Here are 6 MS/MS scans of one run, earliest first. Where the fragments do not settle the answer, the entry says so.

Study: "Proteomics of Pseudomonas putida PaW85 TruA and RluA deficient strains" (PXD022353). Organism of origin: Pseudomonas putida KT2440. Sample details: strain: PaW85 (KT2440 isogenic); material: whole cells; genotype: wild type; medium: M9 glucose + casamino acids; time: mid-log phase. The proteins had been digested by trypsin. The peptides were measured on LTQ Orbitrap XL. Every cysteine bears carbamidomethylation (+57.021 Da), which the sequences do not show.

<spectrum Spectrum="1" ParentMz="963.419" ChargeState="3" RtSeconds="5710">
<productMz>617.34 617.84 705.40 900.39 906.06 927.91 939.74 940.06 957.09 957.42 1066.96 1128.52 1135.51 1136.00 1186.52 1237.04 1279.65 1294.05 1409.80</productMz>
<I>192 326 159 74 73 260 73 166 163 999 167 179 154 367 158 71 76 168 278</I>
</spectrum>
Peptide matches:
1. ATQDTTHYDYYREDGKNAMHWER isolated at M+1: 0.55
Identified fragments: 900.39 b8-H2O; 927.91 y14 2+; 957.09 precursor-H2O 3+; 957.42 precursor-NH3 3+; 1066.96 y16 2+; 1128.52 y9; 1135.51 y17 2+; 1294.05 y20 2+

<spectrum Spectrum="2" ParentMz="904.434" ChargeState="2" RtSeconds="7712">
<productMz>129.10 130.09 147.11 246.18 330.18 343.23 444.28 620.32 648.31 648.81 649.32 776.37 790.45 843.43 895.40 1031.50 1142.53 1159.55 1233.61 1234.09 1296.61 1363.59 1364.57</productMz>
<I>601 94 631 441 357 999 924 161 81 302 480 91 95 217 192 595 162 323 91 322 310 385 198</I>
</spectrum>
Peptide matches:
1. LSFYHQGMHFDTPVK isolated at M+1: 0.99
Identified fragments: 129.10 y1-H2O; 130.09 y1-NH3; 147.11 y1; 246.18 y2; 330.18 b3-H2O; 343.23 y3; 444.28 y4; 620.32 a5; 648.31 b5; 648.81 y11 2+; 776.37 b6; 843.43 y7; 1031.50 y9; 1142.53 y10-NH3; 1159.55 y10; 1296.61 y11; 1363.59 b11

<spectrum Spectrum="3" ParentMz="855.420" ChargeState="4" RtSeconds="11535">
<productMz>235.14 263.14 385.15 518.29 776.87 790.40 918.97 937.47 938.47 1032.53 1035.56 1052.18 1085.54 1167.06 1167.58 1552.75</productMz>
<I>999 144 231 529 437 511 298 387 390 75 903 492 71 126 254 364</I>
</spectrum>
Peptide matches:
1. YVNEVAYREFITEHLPQNEFFGESVRDK isolated at M+2: 0.60
Identified fragments: 235.14 a2; 263.14 b2; 776.87 y13 2+; 790.40 y7; 937.47 y8; 938.47 y8 isotope; 1052.18 y26 3+; 1167.06 b19 2+; 1552.75 y13

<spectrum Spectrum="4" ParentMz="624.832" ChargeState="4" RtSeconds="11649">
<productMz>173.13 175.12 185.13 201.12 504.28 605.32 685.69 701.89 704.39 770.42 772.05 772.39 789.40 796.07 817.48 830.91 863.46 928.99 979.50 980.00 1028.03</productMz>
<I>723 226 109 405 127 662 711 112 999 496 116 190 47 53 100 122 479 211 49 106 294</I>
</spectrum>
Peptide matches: unknown

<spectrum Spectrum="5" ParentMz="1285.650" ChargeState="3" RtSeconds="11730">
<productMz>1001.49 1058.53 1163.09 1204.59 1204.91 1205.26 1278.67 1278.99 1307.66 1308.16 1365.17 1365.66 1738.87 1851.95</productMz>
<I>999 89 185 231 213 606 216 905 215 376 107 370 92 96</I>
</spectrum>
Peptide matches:
1. LKHDLQEFIDSTTPLIPVNDEDRETQPTLGFQR isolated at M+2: 0.55
Identified fragments: 1001.49 y17 2+; 1163.09 y20 2+; 1204.59 y31 3+; 1278.99 precursor-H2O 3+; 1307.66 y23 2+; 1308.16 y23 2+ isotope; 1365.17 y24 2+; 1738.87 b15; 1851.95 b16

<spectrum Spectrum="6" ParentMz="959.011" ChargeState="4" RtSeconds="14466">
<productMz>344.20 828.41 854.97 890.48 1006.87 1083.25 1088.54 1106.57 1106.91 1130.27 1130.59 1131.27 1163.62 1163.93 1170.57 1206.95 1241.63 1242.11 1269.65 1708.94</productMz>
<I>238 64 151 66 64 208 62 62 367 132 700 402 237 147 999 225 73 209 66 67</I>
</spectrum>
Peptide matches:
1. LVMVAAQTPARVEQDLESLAPTLKVPTADIYYATR isolated at M+2: 0.35
2. LVMVAAQ(deam)TPARVEQDLESLAPTLKVPTADIYYATR isolated at M+1: 0.15
3. LVMVAAQTPARVEQ(deam)DLESLAPTLKVPTADIYYATR isolated at M+1: 0.10
Identified fragments under the best match: 344.20 b3; 854.97 y15 2+; 890.48 y16 2+; 1106.57 y30 3+; 1106.91 y30 3+ isotope; 1130.27 y31 3+; 1170.57 y10; 1206.95 y33 3+; 1269.65 y11; 1708.94 y15